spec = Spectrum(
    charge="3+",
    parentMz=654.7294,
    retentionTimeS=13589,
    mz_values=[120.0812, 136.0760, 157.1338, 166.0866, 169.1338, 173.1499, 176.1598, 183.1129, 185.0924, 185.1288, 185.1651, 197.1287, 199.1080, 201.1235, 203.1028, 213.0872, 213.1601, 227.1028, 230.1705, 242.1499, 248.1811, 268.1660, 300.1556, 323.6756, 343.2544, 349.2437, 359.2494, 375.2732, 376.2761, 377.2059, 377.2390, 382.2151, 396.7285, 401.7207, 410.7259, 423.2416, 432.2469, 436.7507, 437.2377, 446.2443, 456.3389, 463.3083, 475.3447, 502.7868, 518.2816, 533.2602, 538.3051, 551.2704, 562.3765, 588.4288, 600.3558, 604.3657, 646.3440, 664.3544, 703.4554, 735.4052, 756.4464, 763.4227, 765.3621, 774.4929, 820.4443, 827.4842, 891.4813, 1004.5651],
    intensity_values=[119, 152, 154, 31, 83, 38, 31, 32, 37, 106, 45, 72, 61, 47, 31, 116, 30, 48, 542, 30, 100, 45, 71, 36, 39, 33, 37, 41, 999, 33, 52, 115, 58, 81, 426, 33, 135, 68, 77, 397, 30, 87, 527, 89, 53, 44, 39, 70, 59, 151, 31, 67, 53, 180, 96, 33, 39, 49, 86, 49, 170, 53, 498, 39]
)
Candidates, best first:
1. (+229.16)-M(+15.99)SSIVGALAIADLVK(+229.16) (prob. 99%)
Matched intensity: 57%; Bond coverage: 12 of 14; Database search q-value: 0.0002; Precursor neutral mass: 1961.166 Da
Interpreted peaks: 157.1338 (int. AL-CO), 183.1129 (int. SI-H2O), 185.1288 (int. AL), 185.1651 (int. IV-CO), 201.1235 (int. SI), 213.1601 (int. IV), 230.1705 (intact tag), 242.1499 (int. GAL), 300.1556 (int. IAD), 359.2494 (y1-NH3), 376.2761 (y1), 377.2059 (b1), 475.3447 (y2), 533.2602 (b3-H2O), 551.2704 (b3), 588.4288 (y3), 600.3558 (b4-CH4SO), 646.3440 (b4-H2O), 664.3544 (b4), 703.4554 (y4), 756.4464 (b6-CH4SO), 763.4227 (b5), 774.4929 (y5), 820.4443 (b6), 827.4842 (b7-CH4SO), 891.4813 (b7), 1004.5651 (b8)

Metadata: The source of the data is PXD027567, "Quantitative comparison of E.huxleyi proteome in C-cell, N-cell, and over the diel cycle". Origin (species): Emiliania huxleyi. Proteolytic enzyme: trypsin. MS2 spectra: HCD, acquired on Q Exactive HF.